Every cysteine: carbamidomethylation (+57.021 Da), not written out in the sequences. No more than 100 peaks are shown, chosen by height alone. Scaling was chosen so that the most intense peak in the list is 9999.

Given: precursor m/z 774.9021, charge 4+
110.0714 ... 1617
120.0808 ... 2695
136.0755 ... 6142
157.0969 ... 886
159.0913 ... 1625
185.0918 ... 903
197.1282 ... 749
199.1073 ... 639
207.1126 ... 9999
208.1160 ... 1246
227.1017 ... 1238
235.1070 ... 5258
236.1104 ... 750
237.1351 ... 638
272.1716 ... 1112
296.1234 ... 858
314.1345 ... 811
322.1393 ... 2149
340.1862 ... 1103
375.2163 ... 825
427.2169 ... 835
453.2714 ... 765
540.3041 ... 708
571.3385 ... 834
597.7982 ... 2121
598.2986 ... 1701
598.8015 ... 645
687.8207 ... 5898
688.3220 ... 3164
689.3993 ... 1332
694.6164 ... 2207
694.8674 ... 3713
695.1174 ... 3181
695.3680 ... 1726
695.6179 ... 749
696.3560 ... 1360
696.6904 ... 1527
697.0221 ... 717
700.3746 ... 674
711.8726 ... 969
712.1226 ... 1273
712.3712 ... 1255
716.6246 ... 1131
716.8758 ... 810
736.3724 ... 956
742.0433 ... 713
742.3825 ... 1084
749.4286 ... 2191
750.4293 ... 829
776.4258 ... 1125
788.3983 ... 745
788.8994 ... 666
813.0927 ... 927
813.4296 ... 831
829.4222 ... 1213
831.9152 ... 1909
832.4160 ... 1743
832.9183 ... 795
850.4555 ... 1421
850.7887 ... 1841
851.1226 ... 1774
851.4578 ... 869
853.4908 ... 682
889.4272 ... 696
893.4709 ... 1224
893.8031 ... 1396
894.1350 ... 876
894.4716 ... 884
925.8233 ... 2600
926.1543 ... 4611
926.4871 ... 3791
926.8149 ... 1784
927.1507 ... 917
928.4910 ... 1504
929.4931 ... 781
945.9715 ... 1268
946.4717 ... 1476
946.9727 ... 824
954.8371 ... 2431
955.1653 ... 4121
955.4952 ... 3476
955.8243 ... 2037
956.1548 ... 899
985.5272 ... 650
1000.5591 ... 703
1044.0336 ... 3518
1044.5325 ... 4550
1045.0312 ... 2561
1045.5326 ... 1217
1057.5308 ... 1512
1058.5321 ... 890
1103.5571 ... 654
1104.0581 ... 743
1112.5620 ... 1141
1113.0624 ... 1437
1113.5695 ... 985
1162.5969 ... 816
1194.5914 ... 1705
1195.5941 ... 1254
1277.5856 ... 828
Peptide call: AYSPELIVHPVLDSPN(+0.98)AVHEVEKWLPR
Certainty: 90%
Theoretical neutral mass: 3095.6080 Da
Mass error: -9.3 ppm
From protein: ATP-dependent (S)-NAD(P)H-hydrate dehydratase (NAXD, Q8IW45)
Location: 118-144
Observed mass: 3095.579 Da
Annotated peaks:
y2	272.1716
y4	571.3385
y13++	788.3983
y14++	831.9152
y15++	889.4272
y16++	945.9715
y18++	1044.0336
y18+++	696.3560
y19++	1112.5620
y19+++	742.0433
y22+++	850.4555
y23+++	893.4709
y24+++	925.8233
y24++++	694.6164
y25+++	954.8371
b2	235.1070
b3	322.1393
y19-H2O++	1103.5571
a2	207.1126
internal SP-CO	157.0969
internal SP	185.0918
internal PV	197.1282
internal PE-CO	199.1073
internal PE	227.1017
internal PEL	340.1862
internal SPEL	427.2169
H immonium	110.0714
Y immonium	136.0755
W immonium	159.0913
a2 isotope	208.1160
b2 isotope	236.1104
y24++++ isotope	694.8674
y24++++ 2nd isotope	695.1174
y24++++ 3rd isotope	695.3680
y18+++ isotope	696.6904
y18+++ 2nd isotope	697.0221
y19+++ isotope	742.3825
y13++ isotope	788.8994
y14++ isotope	832.4160
y14++ 2nd isotope	832.9183
y22+++ isotope	850.7887
y22+++ 2nd isotope	851.1226
y22+++ 3rd isotope	851.4578
y23+++ isotope	893.8031
y23+++ 2nd isotope	894.1350
y23+++ 3rd isotope	894.4716
y24+++ isotope	926.1543
y24+++ 2nd isotope	926.4871
y24+++ 3rd isotope	926.8149
y16++ isotope	946.4717
y16++ 2nd isotope	946.9727
y25+++ isotope	955.1653
y25+++ 2nd isotope	955.4952
y25+++ 3rd isotope	955.8243
y18++ isotope	1044.5325
y18++ 2nd isotope	1045.0312
y18++ 3rd isotope	1045.5326
y19-H2O++ isotope	1104.0581
y19++ isotope	1113.0624
y19++ 2nd isotope	1113.5695

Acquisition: Sample origin: Homo sapiens. Experimental condition: material: prostate tissue, FFPE radical prostatectomy; extract: whole cell protein extract, FASP digest; method: super-SILAC spike-in, SAX fractionation, Q Exactive. Protease for the digest: trypsin. Acquired with HCD fragmentation.